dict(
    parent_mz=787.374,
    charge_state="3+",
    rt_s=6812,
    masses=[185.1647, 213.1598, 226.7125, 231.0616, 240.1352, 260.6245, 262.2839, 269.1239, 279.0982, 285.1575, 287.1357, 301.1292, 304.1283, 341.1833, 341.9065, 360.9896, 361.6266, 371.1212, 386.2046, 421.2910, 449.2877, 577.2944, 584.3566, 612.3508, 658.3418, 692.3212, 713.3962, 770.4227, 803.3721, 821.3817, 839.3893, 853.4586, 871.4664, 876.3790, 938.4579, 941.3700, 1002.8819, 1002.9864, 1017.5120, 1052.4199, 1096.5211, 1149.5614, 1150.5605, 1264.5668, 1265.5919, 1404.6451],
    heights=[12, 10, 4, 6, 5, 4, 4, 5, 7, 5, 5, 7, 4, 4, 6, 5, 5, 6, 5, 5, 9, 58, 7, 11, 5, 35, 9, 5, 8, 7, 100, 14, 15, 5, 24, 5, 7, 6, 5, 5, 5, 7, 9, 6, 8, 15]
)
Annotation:
m/z 185.1647: a(2)
m/z 213.1598: b(2)
m/z 231.0616: int DD
m/z 279.0982: int YD
m/z 287.1357: y(2)-NH3
m/z 301.1292: int HY
m/z 386.2046: y(3)-NH3
m/z 421.2910: a(4)
m/z 449.2877: b(4)
m/z 577.2944: y(5)
m/z 584.3566: a(5)
m/z 612.3508: b(5)
m/z 692.3212: y(6)
m/z 713.3962: b(6)
m/z 770.4227: b(7)
m/z 821.3817: y(7)-H2O
m/z 839.3893: y(7)
m/z 853.4586: b(8)-H2O
m/z 871.4664: b(8)
m/z 938.4579: y(8)
m/z 1096.5211: y(10)
m/z 1149.5614: b(10)
m/z 1150.5605: b(10)+i
m/z 1404.6451: b(13)-H2O
Ranking:
- VLVHYTGTYDDGTVFDSSVER (confidence 99%)
Mods: none
Calculated mass: 2359.0968 Da
Intensity explained: 77%
Species: Chlorobaculum tepidum

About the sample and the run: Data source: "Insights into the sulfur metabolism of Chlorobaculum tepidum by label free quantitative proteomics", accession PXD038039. The sample was taken from Chlorobaculum tepidum TLS. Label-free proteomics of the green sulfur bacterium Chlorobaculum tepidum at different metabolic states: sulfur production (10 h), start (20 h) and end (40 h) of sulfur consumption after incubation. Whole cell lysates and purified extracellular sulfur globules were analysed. Experimental condition: material: whole cell lysate; time: 40 hours post incubation. Cleavage enzyme: trypsin. How were the ions fragmented? By HCD.